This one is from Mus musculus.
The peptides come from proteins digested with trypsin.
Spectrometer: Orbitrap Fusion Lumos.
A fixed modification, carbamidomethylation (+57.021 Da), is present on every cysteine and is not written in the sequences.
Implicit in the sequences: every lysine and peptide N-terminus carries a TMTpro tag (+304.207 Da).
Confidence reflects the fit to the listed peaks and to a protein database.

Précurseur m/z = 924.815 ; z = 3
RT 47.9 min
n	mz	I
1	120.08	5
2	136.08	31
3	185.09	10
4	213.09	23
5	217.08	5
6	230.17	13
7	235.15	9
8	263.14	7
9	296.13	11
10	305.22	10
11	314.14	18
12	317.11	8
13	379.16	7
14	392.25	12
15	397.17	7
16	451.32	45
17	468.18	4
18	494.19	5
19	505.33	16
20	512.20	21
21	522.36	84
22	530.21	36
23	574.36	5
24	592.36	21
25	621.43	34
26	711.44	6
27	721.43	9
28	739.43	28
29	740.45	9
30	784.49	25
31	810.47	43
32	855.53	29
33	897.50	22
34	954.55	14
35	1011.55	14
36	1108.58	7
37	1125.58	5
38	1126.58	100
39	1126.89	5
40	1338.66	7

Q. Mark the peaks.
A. 451.32: y1, 522.36: y2, 621.43: y3, 784.49: y4, 855.53: y5, 392.25: b1, 505.33: b2, 592.36: b3, 739.43: b4, 810.47: b5, 897.50: b6, 1011.55: b8, 1126.58: b9, 1338.66: b11, 574.36: b3-18, 721.43: b4-18, 711.44: a4, 185.09: int DP-28, 213.09: int DP, 217.08: int DT, 235.15: int YV-28, 263.14: int YV, 296.13: int PDT-18, 314.14: int PDT, 317.11: int SGGD, 530.21: int PDTTD, 120.08: F immonium, 136.08: Y immonium, 305.22: tag ion

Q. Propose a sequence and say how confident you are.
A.
* SISFASGGDPDTTDYVAYVAK (almost certain, 99%)

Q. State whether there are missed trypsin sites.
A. There are none.